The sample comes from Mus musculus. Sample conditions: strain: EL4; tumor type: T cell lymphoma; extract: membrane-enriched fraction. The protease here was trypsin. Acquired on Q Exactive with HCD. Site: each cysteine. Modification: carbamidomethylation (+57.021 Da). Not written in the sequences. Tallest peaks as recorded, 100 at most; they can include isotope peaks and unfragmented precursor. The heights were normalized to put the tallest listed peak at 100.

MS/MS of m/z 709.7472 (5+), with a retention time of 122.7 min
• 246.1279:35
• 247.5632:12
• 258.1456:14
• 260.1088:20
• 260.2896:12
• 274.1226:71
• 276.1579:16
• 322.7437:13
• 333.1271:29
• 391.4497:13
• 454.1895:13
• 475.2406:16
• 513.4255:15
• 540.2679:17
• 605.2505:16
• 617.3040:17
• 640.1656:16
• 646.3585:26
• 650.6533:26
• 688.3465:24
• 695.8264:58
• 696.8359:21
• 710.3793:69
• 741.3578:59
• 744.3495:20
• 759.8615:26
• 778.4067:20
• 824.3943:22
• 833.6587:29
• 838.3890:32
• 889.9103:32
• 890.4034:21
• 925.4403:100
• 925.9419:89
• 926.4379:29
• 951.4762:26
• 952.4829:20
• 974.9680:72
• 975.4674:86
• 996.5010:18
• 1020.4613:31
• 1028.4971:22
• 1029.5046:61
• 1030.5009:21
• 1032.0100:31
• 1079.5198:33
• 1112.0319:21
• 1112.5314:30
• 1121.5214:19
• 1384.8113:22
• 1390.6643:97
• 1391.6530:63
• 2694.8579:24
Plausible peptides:
1. DVMQNHLLQMLCLVAMEKPATTGSDDVRDEK [strong, 90%]
Theoretical neutral mass: 3543.6830 Da; Backbone bonds with an ion: 14 of 30; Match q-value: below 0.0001; Source protein: Glucose-6-phosphate 1-dehydrogenase X (G6pdx, Q00612); Location: 258-288; Species: Mus musculus; Stretches of unproven order: D1-L7, M10-L11, C12-L13, P19-T21, G23-D26, V27-D29, E30-K31
Marked peaks: 276.1579 -> y2, 646.3585 -> y5, 1020.4613 -> y9, 1121.5214 -> y10, 1390.6643 -> y13, 695.8264 -> y13(2+), 759.8615 -> y14(2+), 824.3943 -> y15(2+), 889.9103 -> y16(2+), 925.4403 -> y17(2+), 617.3040 -> y17(3+), 974.9680 -> y18(2+), 741.3578 -> y20(3+), 838.3890 -> b7, 951.4762 -> b8, 1079.5198 -> b9, 540.2679 -> b9(2+), 258.1456 -> y2-H2O, 744.3495 -> y6-NH3, 246.1279 -> int LC-CO, 260.1088 -> int MQ, 274.1226 -> int LC, 925.9419 -> y17(2+) isotope, 926.4379 -> y17(2+) 2nd isotope, 952.4829 -> b8 isotope, 975.4674 -> y18(2+) isotope